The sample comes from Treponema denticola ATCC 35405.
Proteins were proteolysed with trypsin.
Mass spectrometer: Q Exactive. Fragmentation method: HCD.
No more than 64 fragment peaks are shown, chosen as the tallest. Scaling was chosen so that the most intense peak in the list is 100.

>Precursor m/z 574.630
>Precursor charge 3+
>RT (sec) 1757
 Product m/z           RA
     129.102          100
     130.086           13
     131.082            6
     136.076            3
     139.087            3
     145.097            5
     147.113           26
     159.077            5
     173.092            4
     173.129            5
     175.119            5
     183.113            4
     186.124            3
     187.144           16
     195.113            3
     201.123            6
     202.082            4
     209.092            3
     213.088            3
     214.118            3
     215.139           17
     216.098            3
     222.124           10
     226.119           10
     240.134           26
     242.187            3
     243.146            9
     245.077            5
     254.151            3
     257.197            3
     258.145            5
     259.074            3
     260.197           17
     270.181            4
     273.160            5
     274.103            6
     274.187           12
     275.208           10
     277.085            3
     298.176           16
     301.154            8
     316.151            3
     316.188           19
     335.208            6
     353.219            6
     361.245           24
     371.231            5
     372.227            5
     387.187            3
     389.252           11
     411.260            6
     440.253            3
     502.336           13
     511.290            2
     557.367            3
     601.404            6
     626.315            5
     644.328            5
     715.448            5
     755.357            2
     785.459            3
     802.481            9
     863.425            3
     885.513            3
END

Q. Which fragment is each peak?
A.
129.102: y1-18
147.113: y1
240.134: b2-18
130.086: y1-17
502.336: y4
389.252: y3
275.208: y2
802.481: y7
301.154: SNV internal
353.219: b3-18
274.103: SAD internal
601.404: y5
372.227: y3-17
626.315: b6-18
371.231: b3
258.145: b2
715.448: y6
644.328: b6
885.513: y8-64
785.459: y7-17
257.197: y2-18
440.253: b4-18
387.187: b7(2+)
511.290: b5-18
755.357: b7-18

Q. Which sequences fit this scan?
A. EKLSADEM(+15.99)SNVLNKK
Confidence in the match: 0.99

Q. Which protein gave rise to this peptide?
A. Acetate kinase (ackA, Q73P66), residues 257 to 271.

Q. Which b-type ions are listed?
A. b2, b3, b6 and b7.

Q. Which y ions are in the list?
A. y1, y2, y3, y4, y5, y6 and y7.

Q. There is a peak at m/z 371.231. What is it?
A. Peak at m/z 371.231, assigned b3: the first 3 residues (EKL), charge 1+.